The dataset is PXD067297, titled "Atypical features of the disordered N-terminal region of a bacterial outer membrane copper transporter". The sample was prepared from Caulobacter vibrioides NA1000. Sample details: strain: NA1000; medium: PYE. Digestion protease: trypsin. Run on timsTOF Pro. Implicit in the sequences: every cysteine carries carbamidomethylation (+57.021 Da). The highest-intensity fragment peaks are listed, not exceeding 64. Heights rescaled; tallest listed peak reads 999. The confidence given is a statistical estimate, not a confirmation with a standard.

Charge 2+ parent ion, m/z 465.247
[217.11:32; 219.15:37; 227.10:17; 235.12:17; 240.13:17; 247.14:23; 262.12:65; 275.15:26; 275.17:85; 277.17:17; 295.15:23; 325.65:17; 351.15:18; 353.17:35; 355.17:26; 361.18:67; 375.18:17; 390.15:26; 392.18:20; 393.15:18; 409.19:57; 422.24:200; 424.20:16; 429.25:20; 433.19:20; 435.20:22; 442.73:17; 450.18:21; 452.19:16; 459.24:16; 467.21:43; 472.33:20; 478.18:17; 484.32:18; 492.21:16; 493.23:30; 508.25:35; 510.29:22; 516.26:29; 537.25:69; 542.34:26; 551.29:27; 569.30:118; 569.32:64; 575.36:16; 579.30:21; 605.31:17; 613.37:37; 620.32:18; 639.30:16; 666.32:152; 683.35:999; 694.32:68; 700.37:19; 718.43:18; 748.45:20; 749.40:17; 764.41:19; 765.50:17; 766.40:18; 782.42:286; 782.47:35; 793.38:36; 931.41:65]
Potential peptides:
  FVNFFGAK [0.99]
Chemical formula: C47H64N10O10
Species: Caulobacter vibrioides
Precursor neutral mass: 928.479 Da
Specificity: one end was not made by the enzyme
Residues the ladder does not order: G6-K8
Matched peaks:
y6 683.35
y7 782.42
y4 422.24
y6-NH3 666.32
y5 569.30
y3 275.17
b3 361.18
int. NF 262.12
a2 219.15
b4 508.25
b2 247.14